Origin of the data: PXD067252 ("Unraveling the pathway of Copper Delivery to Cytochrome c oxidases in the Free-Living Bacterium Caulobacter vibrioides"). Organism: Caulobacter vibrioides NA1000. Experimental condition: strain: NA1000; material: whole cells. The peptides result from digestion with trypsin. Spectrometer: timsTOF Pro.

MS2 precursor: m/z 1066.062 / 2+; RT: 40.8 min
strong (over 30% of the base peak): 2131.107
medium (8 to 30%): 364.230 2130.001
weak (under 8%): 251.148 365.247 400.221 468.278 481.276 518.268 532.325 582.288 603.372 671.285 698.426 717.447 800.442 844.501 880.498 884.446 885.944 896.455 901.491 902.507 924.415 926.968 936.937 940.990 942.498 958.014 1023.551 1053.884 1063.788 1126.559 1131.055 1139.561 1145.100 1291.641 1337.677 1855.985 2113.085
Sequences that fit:
#1 IHIPAALQPYMGGVTHIGGQA: 90%
Cleavages seen: 7 of 20
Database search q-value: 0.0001
Organism: Caulobacter vibrioides
Stretches of unproven order: I1-H2, P4-A5, L7-Q8, P9-M11, G12-T15, H16-A21
Labelled peaks:
582.288	y6
896.455	y10
884.446	y18^2
940.990	y19^2
251.148	b2
364.230	b3
532.325	b5
603.372	b6
844.501	b8
698.426	b7-18
2131.107	parent